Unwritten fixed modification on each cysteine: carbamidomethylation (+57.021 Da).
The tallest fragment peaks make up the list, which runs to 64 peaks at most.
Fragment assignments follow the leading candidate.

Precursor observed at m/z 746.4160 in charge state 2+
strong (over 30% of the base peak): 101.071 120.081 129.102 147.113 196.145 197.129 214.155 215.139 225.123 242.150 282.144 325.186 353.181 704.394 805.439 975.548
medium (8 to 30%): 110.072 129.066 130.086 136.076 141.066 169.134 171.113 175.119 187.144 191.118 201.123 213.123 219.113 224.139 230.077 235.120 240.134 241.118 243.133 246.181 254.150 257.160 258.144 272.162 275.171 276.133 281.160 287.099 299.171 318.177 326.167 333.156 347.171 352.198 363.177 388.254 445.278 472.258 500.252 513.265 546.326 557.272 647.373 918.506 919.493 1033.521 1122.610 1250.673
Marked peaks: 101.071 [a1]; 120.081 [immonium F]; 129.066 [internal GA]; 129.102 [y1-H2O]; 130.086 [y1-NH3]; 147.113 [y1]; 171.113 [internal LG]; 187.144 [internal IT-CO]; 191.118 [internal AF-CO]; 197.129 [internal IT-H2O]; 214.155 [a2]; 215.139 [internal IT]; 219.113 [internal AF]; 224.139 [b2-H2O]; 225.123 [b2-NH3]; 242.150 [b2]; 254.150 [internal GIT-H2O]; 257.160 [y2-H2O]; 258.144 [y2-NH3]; 272.162 [internal GIT]; 275.171 [y2]; 276.133 [internal GAF]; 281.160 [b3-H2O]; 282.144 [b3-NH3]; 299.171 [b3]; 333.156 [internal GAFG]; 352.198 [b4-H2O]; 353.181 [b4-NH3]; 388.254 [y3]; 445.278 [y4]; 500.252 [b5-NH3]; 546.326 [y5]; 557.272 [b6-NH3]; 647.373 [y6]; 704.394 [y7]; 805.439 [y8]; 975.548 [y10]; 1122.610 [y11]; 1250.673 [y13]
ID: QLGAFGITGTTGLQK
Assignment confidence: confident
Molecular formula: C66H110N18O21 | Calculated monoisotopic mass: 1490.8093 Da | Precursor mass error: +5.5 ppm | Matched intensity: 75% | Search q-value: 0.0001 | Protein match: GCN20 (NCU04051, Q7RZG5) | Residues: 630-644

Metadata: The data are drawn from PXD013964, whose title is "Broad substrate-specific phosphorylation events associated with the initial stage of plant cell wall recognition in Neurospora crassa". Material from Neurospora crassa was analysed. Experimental condition: strain: FGSC 2489; genotype: wild type; medium: Vogel's salts, pre-grown on 2% sucrose; treatment: glucomannodextrins; dose: 2 mM; time: 2 minute. Peptides were produced with trypsin as the protease. Spectra from Q Exactive.